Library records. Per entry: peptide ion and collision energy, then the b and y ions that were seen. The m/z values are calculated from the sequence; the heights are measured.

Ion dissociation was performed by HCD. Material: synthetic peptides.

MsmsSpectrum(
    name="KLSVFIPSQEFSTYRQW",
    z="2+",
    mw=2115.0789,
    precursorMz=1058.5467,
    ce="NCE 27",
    mz=[242.186, 329.218, 428.287, 575.355, 688.439, 714.831, 840.400, 892.473, 956.502, 987.468, 1428.654],
    abundance=[100, 50, 150, 200, 999, 100, 50, 50, 100, 100, 749],
    ion=["b2", "b3", "b4", "b5", "b6", "y11^2+", "y6", "b15^2+", "b16^2+", "y7", "y11"]
)

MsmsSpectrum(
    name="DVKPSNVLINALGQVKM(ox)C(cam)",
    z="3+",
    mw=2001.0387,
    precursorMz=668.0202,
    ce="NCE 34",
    mz=[179.048, 215.103, 321.166, 326.084, 343.198, 370.701, 426.209, 427.243, 454.179, 483.785, 540.806, 553.247, 576.325, 641.325, 681.306, 738.327, 740.394, 851.411, 853.478, 922.448, 966.562, 1036.491, 1080.605, 1149.575, 1151.642, 1321.747],
    abundance=[230, 70, 40, 420, 40, 210, 40, 290, 699, 110, 70, 370, 340, 440, 80, 999, 929, 370, 759, 130, 160, 240, 70, 60, 140, 10],
    ion=["y1", "b2", "b6^2+", "y2", "b3", "b7^2+", "y7^2+", "b8^2+", "y3", "b9^2+", "b10^2+", "y4", "b11^2+", "b6", "y5", "y6", "b7", "y7", "b8", "y8", "b9", "y9", "b10", "y10", "b11", "b13"]
)

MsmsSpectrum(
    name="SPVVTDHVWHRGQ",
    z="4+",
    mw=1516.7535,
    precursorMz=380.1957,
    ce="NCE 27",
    mz=[147.076, 185.092, 204.098, 249.133, 284.160, 307.160, 342.172, 345.502, 360.199, 368.685, 379.185, 391.706, 412.207, 445.230, 460.236, 477.581, 497.258, 517.749, 568.273, 617.807, 667.342, 683.337, 782.406, 919.465, 1034.491],
    abundance=[40, 120, 20, 30, 40, 100, 60, 10, 140, 10, 40, 100, 150, 60, 290, 140, 260, 170, 999, 729, 160, 480, 150, 20, 10],
    ion=["y1", "b2", "y2", "y4^2+", "b3", "y7^3+", "y5^2+", "y8^3+", "y3", "b7^2+", "y9^3+", "y6^2+", "y10^3+", "y11^3+", "y7^2+", "y12^3+", "y4", "y8^2+", "y9^2+", "y10^2+", "y11^2+", "y5", "y6", "y7", "y8"]
)

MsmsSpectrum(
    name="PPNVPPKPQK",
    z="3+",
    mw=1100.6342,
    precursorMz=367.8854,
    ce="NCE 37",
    mz=[147.113, 186.616, 195.113, 275.171, 309.156, 347.716, 372.224, 408.224, 500.319, 505.277, 597.372, 694.425],
    abundance=[150, 20, 150, 100, 669, 70, 999, 859, 90, 60, 200, 519],
    ion=["y1", "y3^2+", "b2", "y2", "b3", "y6^2+", "y3", "b4", "y4", "b5", "y5", "y6"]
)

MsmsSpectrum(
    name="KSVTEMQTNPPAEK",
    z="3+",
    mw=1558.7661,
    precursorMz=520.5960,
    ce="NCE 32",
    mz=[147.113, 216.134, 271.153, 276.155, 315.203, 328.174, 347.193, 402.700, 416.250, 444.245, 453.223, 541.298, 545.293, 655.341, 676.333, 756.389, 804.392, 884.447, 905.440, 1019.483],
    abundance=[40, 20, 150, 30, 30, 10, 30, 10, 20, 230, 20, 999, 290, 150, 220, 180, 130, 20, 50, 30],
    ion=["y1", "b2", "y5^2+", "y2", "b3", "y6^2+", "y3", "b7^2+", "b4", "y4", "b8^2+", "y5", "b5", "y6", "b6", "y7", "b7", "y8", "b8", "b9"]
)

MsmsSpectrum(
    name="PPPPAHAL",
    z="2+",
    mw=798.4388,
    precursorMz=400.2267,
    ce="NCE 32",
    mz=[132.102, 195.113, 203.139, 254.648, 292.166, 299.161, 303.174, 334.679, 340.198, 351.700, 411.235, 460.255, 508.288, 597.314, 605.341, 668.352, 702.393],
    abundance=[120, 140, 100, 30, 20, 290, 300, 60, 160, 350, 30, 390, 300, 50, 999, 30, 290],
    ion=["y1", "b2", "y2", "y5^2+", "b3", "b6^2+", "y6^2+", "b7^2+", "y3", "y7^2+", "y4", "b5", "y5", "b6", "y6", "b7", "y7"]
)

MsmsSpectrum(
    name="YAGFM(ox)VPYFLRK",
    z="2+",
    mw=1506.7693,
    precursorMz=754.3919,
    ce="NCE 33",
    mz=[235.108, 292.129, 303.214, 412.245, 416.298, 439.198, 535.297, 563.366, 586.233, 608.831, 637.342, 672.860, 685.301, 726.430, 823.482, 922.551, 1069.586, 1216.655, 1273.676],
    abundance=[110, 150, 40, 30, 30, 30, 20, 40, 50, 20, 60, 40, 20, 40, 999, 220, 100, 20, 60],
    ion=["b2", "b3", "y2", "y6^2+", "y3", "b4", "y8^2+", "y4", "b5", "y9^2+", "y10^2+", "y11^2+", "b6", "y5", "y6", "y7", "y8", "y9", "y10"]
)

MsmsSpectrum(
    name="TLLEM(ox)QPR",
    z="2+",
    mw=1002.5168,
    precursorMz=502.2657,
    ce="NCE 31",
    mz=[175.119, 215.139, 272.172, 328.223, 338.658, 395.200, 400.230, 451.742, 457.266, 547.266, 676.308, 789.392, 902.476],
    abundance=[20, 549, 120, 40, 10, 190, 70, 40, 10, 280, 549, 999, 30],
    ion=["y1", "b2", "y2", "b3", "y5^2+", "y6^2+", "y3", "y7^2+", "b4", "y4", "y5", "y6", "y7"]
)

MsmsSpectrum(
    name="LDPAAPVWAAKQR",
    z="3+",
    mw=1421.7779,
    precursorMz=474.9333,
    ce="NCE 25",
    mz=[229.118, 478.277, 502.310, 513.796, 549.314, 573.347, 597.841, 655.354, 759.426, 955.547],
    abundance=[205, 307, 51, 307, 231, 77, 999, 103, 51, 128],
    ion=["b2", "y8^2+", "y4", "y9^2+", "y10^2+", "y5", "y11^2+", "y12^2+", "y6", "y8"]
)

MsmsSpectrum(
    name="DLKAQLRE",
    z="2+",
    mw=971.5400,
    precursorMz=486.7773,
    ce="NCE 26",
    mz=[148.060, 229.118, 304.162, 357.213, 372.722, 413.251, 417.246, 428.250, 429.264, 545.304, 556.309, 616.341, 669.393, 744.436],
    abundance=[10, 70, 40, 40, 869, 110, 90, 110, 819, 260, 30, 999, 10, 290],
    ion=["y1", "b2", "y2", "b3", "y6^2+", "b7^2+", "y3", "b4", "y7^2+", "y4", "b5", "y5", "b6", "y6"]
)